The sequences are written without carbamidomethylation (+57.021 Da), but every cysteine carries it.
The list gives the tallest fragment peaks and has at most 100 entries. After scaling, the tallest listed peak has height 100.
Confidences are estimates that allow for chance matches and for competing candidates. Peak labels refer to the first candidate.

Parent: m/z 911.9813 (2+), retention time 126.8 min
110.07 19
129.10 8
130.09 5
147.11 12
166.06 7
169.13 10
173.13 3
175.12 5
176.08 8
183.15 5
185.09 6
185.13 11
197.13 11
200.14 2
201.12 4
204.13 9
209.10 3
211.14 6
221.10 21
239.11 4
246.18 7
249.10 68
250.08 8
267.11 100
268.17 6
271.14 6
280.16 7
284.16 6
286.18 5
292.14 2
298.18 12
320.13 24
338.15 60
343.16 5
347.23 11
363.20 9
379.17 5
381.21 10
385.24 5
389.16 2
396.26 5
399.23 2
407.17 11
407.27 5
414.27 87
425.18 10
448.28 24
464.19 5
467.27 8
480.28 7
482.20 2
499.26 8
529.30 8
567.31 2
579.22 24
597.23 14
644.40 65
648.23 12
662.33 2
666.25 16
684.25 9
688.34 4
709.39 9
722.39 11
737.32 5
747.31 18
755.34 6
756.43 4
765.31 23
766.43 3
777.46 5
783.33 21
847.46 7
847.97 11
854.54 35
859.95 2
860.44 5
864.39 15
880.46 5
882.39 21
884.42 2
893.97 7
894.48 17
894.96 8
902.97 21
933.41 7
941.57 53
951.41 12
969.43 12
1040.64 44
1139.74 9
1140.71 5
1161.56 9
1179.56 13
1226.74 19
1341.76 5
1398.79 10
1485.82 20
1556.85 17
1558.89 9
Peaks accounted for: 267.11 [b2+]; 249.10 [b2-H2O+]; 644.40 [y6+]; 338.15 [b3+]; 941.57 [y9+]; 1040.64 [y10+]; 854.54 [y8+]; 448.28 [y4+]; 579.22 [b6-H2O+]; 320.13 [b3-H2O+]; 765.31 [b8-H2O+]; 902.97 [precursor-H2O++]; 882.39 [b9+]; 783.33 [b8+]; 1485.82 [y15+]; 1226.74 [y12+]; 110.07 [imm(H)]; 1556.85 [y16+]; 666.25 [b7-H2O+]; 864.39 [b9-H2O+]; 597.23 [b6+]; 1179.56 [b12+]; 147.11 [y1+]; 969.43 [b10+]; 298.18 [internal SPL]; 951.41 [b10-H2O+]; 407.17 [b4-H2O+]; 347.23 [y3+]; 847.97 [y17++ iso1]; 197.13 [internal PV]; 425.18 [b4+]; 1398.79 [y14+]; 169.13 [internal PV-CO]; 1161.56 [b12-H2O+]; 684.25 [b7+]; 129.10 [y1-H2O+]; 280.16 [internal SPL-H2O]; 847.46 [y17++]; 246.18 [y2+]; 211.14 [internal PL]; 755.34 [a8+]; 284.16 [internal VSP]; 268.17 [internal SVV-H2O]; 185.09 [internal SP]; 130.09 [y1-NH3+]; 183.15 [internal PL-CO]; 286.18 [internal SVV]; 1341.76 [y13+]; 464.19 [b5-H2O+]; 407.27 [internal PLPV]; 239.11 [a2+]; 201.12 [internal VT]; 688.34 [b14++]; 209.10 [internal HA]; 173.13 [internal VT-CO]; 482.20 [b5+]; 399.23 [internal PVTT]
Top hit: EHASGDSVVSPLPVTTVK
ID confidence: 0.99
Modified residues: none
Chemical formula: C79H131N21O28
Theoretical neutral mass: 1821.9472 Da
Precursor mass error: +0.4 ppm
Matched intensity: 71%
Bonds covered: 15 of 17
Source protein: Inositol 1,4,5-triphosphate receptor associated 2 (IRAG2, Q12912)
Position in protein: 176-193
Measured neutral mass: 1821.948 Da

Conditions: The sample derives from Homo sapiens. Sample details: material: formalin-fixed paraffin-embedded tumor tissue; clinical group: diffuse large B-cell lymphoma; mixed: patient tumor and super-SILAC cell line standard; extract: tryptic peptides, strong anion exchange fractionation. The digestion used trypsin. Note that fragmentation was by HCD.